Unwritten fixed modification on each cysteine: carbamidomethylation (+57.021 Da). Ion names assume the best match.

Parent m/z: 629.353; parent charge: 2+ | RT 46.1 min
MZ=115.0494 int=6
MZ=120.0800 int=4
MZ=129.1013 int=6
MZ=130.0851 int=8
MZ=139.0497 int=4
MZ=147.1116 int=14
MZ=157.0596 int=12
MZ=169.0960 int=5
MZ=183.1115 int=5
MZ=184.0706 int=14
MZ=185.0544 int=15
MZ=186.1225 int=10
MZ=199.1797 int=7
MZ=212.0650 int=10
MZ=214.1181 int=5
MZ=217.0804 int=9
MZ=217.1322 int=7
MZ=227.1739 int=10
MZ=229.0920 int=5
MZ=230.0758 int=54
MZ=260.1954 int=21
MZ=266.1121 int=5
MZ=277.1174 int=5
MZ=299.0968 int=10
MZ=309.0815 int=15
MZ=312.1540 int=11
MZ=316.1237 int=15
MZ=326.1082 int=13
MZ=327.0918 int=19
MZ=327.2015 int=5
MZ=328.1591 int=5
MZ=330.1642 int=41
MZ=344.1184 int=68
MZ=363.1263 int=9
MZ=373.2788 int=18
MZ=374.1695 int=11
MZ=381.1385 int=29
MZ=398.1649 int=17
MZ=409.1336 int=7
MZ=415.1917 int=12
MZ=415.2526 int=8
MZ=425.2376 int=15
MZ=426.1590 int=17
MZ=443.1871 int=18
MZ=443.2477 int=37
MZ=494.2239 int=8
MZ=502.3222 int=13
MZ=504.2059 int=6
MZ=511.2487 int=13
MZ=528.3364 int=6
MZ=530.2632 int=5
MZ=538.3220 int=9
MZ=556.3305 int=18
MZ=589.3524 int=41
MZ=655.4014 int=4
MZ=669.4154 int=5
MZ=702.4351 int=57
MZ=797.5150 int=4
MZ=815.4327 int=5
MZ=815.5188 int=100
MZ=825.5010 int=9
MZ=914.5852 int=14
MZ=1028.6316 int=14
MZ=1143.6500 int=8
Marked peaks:
129.10  y1-18
130.09  y1-17
147.11  y1
186.12  int. NV-28
199.18  int. LL-28
212.07  b2-18
214.12  int. NV
217.08  int. SE
227.17  int. LL
230.08  b2
260.20  y2
312.15  int. LSE-18
316.12  a3
326.11  b3-18
327.09  b3-17
327.20  int. NVL
330.16  int. LSE
344.12  b3
373.28  y3
415.19  a4
426.16  b4-17
443.19  b4
443.25  int. LLSE
502.32  y4
589.35  y5
702.44  y6
797.52  y7-18
815.52  y7
914.59  y8
1028.63  y9
1143.65  y10
Interpretation: NN(+0.98)NVLLSELLK, 0.85; alternatively N(+0.98)NNVLLSELLK, 0.10
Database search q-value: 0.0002
From protein: GldB (gldB, A5FJ02)
Location: 292-302
Organism: Flavobacterium johnsoniae

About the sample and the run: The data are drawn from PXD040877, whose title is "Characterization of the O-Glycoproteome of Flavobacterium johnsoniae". The biological source of the sample is Flavobacterium johnsoniae UW101. Conditions of this sample: strain: UW101; material: soluble fraction; extract: SDS-PAGE gel bands, trypsin digest. The digesting enzyme was trypsin. Instrument for these spectra: Orbitrap Fusion Lumos.